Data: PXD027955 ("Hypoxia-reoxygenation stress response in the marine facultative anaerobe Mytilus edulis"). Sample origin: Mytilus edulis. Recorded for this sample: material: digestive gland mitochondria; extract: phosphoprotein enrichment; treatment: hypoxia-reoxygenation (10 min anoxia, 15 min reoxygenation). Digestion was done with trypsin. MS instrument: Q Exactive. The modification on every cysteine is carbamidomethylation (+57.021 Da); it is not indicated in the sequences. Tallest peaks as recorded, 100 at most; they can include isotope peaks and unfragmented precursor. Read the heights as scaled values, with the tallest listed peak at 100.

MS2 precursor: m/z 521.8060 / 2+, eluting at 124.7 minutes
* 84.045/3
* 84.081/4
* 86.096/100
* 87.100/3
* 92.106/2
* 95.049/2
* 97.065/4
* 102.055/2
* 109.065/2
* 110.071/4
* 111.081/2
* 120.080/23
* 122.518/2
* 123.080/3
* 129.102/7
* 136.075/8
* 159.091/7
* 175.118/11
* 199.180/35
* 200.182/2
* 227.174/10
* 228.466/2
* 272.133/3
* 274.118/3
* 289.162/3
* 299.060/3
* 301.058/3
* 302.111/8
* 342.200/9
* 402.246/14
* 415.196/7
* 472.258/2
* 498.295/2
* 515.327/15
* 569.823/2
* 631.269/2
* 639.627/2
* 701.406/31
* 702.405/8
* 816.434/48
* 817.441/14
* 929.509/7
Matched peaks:
* 175.118 = y1 +R
* 289.162 = y2 +N
* 402.246 = y3 +I
* 515.327 = y4 +L
* 701.406 = y5 +W
* 816.434 = y6 +D
* 929.509 = y7 +L
* 227.174 = b2 +LL
* 342.200 = b3 +D
* 272.133 = y2-NH3
* 498.295 = y4-NH3
* 199.180 = a2
* 274.118 = internal-DW-CO
* 302.111 = internal-DW
* 415.196 = internal-LDW
* 86.096 = imm. L/I
* 159.091 = imm. W
* 87.100 = imm. L/I M+1
* 200.182 = a2 M+1
* 702.405 = y5 M+1
* 817.441 = y6 M+1
Possible peptides: {"LLDWLINR": "99%"}
PTMs: none
Matched intensity: 80%
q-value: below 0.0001
Neutral mass: 1041.597 Da
Residues the ladder does not order: none